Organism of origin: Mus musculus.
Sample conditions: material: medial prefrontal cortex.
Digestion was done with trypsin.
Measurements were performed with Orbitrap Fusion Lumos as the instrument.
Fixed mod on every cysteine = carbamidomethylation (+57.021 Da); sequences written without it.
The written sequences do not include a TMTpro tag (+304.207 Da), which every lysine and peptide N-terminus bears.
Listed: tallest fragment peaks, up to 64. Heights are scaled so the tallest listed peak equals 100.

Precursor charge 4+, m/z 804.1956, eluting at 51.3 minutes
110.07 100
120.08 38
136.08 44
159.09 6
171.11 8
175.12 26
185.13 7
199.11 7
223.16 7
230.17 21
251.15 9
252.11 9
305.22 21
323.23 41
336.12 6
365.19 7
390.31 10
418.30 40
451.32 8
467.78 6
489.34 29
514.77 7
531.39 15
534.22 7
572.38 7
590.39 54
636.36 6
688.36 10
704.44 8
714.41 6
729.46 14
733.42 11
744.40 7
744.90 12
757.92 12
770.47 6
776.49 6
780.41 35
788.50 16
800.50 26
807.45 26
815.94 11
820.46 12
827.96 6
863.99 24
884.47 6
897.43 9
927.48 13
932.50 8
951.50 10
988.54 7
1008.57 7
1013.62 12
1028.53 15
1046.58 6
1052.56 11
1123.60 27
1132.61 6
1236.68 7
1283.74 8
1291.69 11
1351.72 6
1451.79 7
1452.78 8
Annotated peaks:
imm(H) 110.07
imm(F) 120.08
imm(Y) 136.08
y1 175.12
intact tag 305.22
b3 636.36
b10++ 688.36
y6 729.46
b11++ 744.90
b5 780.41
y7 800.50
b13++ 815.94
y15++ 827.96
b14++ 884.47
b6 927.48
y18++ 988.54
y9 1013.62
b7 1028.53
y12 1283.74
Peptide candidates:
#1 TTESGFTPLHIAAHYGNVNVATLLLNR, very high
Modified residues: only the fixed ones | Formula: C138[13C]7H230N38[15N]2O42 | Calculated monoisotopic mass: 3212.7267 Da | Precursor error: +8.3 ppm | Share of listed intensity explained: 42% | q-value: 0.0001 | Protein match: Ankyrin-2 (Ank2, Q8C8R3) | Protein positions: 229-255 | Taxon: Mus musculus | Precursor neutral mass: 3212.753 Da | Residues the ladder does not order: T1-E3, S4-G5, P8-L9, G16-V18, N19-V20, T22-N26